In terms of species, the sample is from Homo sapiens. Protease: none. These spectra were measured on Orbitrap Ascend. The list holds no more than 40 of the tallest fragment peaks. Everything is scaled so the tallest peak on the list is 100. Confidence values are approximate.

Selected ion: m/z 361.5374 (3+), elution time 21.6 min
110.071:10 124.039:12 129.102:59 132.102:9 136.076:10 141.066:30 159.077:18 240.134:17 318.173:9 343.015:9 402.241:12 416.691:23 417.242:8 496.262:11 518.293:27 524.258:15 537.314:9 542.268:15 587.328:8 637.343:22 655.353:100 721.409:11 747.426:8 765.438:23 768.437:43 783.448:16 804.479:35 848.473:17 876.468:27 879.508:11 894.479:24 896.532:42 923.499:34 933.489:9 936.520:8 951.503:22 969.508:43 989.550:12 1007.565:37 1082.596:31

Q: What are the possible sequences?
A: GEKLHRTEL (very high, 99%)

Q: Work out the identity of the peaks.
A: y1 at 132.102; y4 at 518.293; y5 at 655.353; y6 at 768.437; y7 at 896.532; b6 at 721.409; b8 at 951.503; y5-H2O at 637.343; y7-NH3 at 879.508; y8-H2O at 1007.565; b8-H2O at 933.489; a2 at 159.077; precursor at 1082.596; int. HRTE at 524.258; imm(H) at 110.071